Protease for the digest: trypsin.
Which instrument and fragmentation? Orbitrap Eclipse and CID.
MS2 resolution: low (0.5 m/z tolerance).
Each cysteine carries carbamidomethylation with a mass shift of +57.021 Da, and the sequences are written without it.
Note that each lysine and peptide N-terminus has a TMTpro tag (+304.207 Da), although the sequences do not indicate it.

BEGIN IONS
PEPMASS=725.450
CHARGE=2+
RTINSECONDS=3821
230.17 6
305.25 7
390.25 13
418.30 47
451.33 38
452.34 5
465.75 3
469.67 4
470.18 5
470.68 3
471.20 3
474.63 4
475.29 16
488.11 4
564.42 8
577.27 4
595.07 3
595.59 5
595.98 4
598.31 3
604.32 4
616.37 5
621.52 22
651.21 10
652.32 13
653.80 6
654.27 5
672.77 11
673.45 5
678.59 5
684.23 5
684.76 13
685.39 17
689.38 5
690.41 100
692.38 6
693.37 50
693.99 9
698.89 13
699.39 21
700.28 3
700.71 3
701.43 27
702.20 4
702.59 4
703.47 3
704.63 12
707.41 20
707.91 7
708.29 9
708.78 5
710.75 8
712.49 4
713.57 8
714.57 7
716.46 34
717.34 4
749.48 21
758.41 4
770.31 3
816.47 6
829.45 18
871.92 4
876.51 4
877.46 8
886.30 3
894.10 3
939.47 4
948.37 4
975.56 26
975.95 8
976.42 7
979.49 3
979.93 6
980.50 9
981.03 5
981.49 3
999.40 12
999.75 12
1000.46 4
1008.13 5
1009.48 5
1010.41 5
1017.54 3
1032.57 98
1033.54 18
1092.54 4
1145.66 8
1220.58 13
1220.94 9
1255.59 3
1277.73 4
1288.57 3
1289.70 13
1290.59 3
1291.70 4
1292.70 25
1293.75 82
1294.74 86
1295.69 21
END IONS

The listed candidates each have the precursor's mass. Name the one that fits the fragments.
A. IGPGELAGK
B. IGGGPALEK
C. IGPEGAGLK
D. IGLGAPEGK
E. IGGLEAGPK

The peptide is IGPEGAGLK (C).

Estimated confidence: 0.99
Annotated peaks:
ion	m/z
y8	1032.57
b1	418.30
y1	451.33
precursor-H2O++	716.46
b4	701.43
y7	975.56
y3	621.52
y5	749.48
y8 isotope	1033.54
b6	829.45
b2	475.29
a1	390.25
y2	564.42
y4	692.38
y1 isotope	452.34
a4	673.45
b5	758.41